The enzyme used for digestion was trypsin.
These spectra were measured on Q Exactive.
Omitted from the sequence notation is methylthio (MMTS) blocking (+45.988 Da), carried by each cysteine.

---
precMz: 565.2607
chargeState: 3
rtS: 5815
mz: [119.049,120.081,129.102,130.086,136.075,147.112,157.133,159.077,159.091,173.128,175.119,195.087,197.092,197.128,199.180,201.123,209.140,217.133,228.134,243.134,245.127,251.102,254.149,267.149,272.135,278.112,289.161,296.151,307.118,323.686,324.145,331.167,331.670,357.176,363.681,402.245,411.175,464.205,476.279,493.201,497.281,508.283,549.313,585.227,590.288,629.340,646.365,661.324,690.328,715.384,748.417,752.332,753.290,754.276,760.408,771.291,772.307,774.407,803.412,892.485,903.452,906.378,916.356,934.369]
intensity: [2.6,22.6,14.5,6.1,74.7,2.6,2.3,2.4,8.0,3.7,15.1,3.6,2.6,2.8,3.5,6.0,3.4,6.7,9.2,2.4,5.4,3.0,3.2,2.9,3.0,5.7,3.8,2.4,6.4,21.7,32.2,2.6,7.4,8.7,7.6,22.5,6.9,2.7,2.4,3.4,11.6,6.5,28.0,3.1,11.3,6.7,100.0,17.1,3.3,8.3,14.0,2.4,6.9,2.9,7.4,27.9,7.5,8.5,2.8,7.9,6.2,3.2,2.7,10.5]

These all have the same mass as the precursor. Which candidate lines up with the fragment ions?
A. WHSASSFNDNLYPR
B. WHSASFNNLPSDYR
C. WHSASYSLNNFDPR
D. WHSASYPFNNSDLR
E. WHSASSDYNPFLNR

Best fit: E

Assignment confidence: 99%
Peak assignments:
ion	m/z
y1	175.119
y2	289.161
y3	402.245
y4	549.313
y5	646.365
y5^2	323.686
y6	760.408
b2	324.145
b3	411.175
b8	934.369
y2-NH3	272.135
y5-NH3	629.340
b4-H2O	464.205
b7-H2O	753.290
b8-H2O	916.356
a2	296.151
a8	906.378
int. SA	159.077
int. PF-CO	217.133
int. LN	228.134
int. PF	245.127
int. YN	278.112
immonium F	120.081
immonium Y	136.075
immonium W	159.091